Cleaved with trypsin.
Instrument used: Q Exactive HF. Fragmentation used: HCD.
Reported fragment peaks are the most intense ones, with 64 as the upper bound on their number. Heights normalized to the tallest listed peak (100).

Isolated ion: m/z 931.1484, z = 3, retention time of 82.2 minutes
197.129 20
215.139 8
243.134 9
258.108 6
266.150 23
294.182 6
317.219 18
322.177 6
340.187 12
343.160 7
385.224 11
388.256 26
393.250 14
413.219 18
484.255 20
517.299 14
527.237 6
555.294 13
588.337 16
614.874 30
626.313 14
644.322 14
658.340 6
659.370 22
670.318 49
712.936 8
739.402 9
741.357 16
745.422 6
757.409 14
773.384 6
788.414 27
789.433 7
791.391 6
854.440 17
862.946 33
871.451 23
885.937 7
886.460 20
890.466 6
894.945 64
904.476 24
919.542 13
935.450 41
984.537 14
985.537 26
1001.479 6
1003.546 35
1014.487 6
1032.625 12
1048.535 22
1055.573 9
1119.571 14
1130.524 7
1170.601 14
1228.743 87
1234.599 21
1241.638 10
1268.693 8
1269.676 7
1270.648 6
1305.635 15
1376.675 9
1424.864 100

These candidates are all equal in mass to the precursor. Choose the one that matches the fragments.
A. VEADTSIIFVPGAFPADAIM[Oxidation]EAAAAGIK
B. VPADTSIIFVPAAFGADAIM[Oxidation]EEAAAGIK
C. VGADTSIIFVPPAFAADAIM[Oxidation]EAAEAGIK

The answer is C. A count of matched b and y ions gives 2 for A, 10 for B and 19 for C.

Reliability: 0.99
Fragment ions:
197.13: internal-VP
258.11: internal-AAD
266.15: internal-PPA
294.18: internal-VPP
317.22: y3
343.16: b4
388.26: y4
413.22: internal-PPAF
484.26: internal-PPAFA
517.30: y5
555.29: internal-PPAFAA
588.34: y6
626.31: b7-H2O
644.32: b7
659.37: y7
739.40: b8-H2O
757.41: b8
788.41: y8
862.95: y18-CH4SO^2
871.45: y9-CH4SO
885.94: y18-H2O^2
886.46: b9-H2O
894.95: y18^2
904.48: b9
935.45: y9
984.54: y10-CH4SO
985.54: b10-H2O
1003.55: b10
1048.54: y10
1055.57: y11-CH4SO
1119.57: y11
1170.60: y12-CH4SO
1234.60: y12
1241.64: y13-CH4SO
1268.69: b13
1305.64: y13
1376.68: y14
Likely interfering peptide: ELPVPVPVLGTFINVLR (2+), giving b2 243.13, b3 340.19, y8 919.54, y9 1032.63, y11 1228.74, y13 1424.86